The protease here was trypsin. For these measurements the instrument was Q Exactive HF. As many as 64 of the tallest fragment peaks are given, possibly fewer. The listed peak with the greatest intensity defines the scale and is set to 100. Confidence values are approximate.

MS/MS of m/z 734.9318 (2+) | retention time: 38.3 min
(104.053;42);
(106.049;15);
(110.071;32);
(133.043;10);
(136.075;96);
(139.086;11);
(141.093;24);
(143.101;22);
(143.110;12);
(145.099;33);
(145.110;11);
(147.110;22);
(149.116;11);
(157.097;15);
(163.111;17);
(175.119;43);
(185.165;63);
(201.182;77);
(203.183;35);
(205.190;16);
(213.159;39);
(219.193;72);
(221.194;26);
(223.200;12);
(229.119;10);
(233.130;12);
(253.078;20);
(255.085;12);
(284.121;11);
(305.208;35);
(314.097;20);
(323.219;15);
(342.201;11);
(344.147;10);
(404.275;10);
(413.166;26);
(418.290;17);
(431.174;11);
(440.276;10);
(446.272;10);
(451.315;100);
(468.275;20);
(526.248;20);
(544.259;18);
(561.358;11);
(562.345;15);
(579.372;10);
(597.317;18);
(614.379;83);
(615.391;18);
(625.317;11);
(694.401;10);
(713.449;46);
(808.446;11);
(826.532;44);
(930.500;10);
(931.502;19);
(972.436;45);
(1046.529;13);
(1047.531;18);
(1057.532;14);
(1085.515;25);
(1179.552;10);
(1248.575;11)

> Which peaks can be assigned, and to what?
451.315 is y1, 136.075 is immonium Y, 614.379 is y2, 185.165 is a2, 713.449 is y3, 826.532 is y4, 213.159 is b2, 526.248 is b5-H2O, 544.259 is b5, 431.174 is int(VEDS), 342.201 is b3, 625.317 is b6-H2O, 344.147 is int(VED)

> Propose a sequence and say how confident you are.
IVEDSVLVYK[iTRAQ8plex]
ID confidence: near certain, 99%
Next best: nothing close

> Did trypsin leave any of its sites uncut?
There are none.

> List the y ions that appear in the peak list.
y1, y2, y3 and y4.